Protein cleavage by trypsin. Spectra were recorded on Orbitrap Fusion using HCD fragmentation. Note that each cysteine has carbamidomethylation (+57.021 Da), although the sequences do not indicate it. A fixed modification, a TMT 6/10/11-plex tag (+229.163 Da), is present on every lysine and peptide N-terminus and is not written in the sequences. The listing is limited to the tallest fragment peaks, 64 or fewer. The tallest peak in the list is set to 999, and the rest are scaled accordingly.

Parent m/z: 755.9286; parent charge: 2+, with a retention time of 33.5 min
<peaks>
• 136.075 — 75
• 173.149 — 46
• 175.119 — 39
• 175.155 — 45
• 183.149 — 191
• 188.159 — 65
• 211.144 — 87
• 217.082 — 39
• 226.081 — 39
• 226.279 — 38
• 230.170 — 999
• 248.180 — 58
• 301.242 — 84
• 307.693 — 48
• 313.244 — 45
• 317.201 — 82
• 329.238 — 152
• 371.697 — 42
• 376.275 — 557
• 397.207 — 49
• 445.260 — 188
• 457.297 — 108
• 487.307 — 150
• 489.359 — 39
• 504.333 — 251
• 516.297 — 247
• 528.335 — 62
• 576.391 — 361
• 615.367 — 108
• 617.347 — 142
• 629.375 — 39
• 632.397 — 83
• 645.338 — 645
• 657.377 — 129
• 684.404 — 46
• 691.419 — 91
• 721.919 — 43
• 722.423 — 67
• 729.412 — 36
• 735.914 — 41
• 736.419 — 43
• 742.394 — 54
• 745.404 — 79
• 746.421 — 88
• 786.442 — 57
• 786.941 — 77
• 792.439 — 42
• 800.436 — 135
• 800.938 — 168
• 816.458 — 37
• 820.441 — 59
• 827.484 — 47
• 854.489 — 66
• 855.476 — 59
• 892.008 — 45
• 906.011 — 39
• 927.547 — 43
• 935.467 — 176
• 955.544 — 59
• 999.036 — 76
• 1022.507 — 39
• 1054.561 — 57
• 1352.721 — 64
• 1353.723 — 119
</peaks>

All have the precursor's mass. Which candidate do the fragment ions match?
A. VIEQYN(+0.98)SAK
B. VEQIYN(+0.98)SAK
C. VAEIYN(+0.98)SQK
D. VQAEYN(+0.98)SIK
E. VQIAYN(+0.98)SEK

D fits best. Matches among the b and y ions: 2 for A, 2 for B, 3 for C, 13 for D and 4 for E.

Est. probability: 0.99
Peak assignments: 376.28 (y1 +K); 489.36 (y2 +I); 576.39 (y3 +S); 691.42 (y4 +N(+0.98)); 854.49 (y5 +Y); 1054.56 (y7 +AE); 329.24 (b1 +V); 457.30 (b2 +Q); 528.34 (b3 +A); 657.38 (b4 +E); 820.44 (b5 +Y); 935.47 (b6 +N(+0.98)); 1022.51 (b7 +S); 301.24 (a1); 136.08 (Imm-Y); 230.17 (whole tag)